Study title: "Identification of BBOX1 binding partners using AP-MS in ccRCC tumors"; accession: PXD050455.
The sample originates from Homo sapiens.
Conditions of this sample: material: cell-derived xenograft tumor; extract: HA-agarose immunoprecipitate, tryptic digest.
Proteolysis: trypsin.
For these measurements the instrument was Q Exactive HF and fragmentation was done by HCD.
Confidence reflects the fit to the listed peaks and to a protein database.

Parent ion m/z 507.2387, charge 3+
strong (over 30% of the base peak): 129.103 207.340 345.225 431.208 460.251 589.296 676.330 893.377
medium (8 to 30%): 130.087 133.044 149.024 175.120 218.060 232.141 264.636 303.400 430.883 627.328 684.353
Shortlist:
1. KAC[Carbamidomethyl]APVGC[Carbamidomethyl]SEDLGR (very strong)
Molecular formula: C60H102N20O22S2 | Calculated mass: 1518.6919 Da | Error: +1.6 ppm | Intensity explained: 80% | Bonds covered: 10 of 13 | Protein match: 5-azacytidine-induced protein 2 (AZI2, Q9H6S1) | Taxon: Homo sapiens | Observed mass: 1518.694 Da | Order not shown by the fragments: K1-A4
Peak assignments:
* 175.120 = y1
* 232.141 = y2
* 345.225 = y3
* 460.251 = y4
* 589.296 = y5
* 676.330 = y6
* 893.377 = y8
* 431.208 = b4
* 264.636 = b5 2+
* 627.328 = b6
* 684.353 = b7
* 218.060 = internal-GC[Carbamidomethyl]
* 133.044 = imm(C(cam))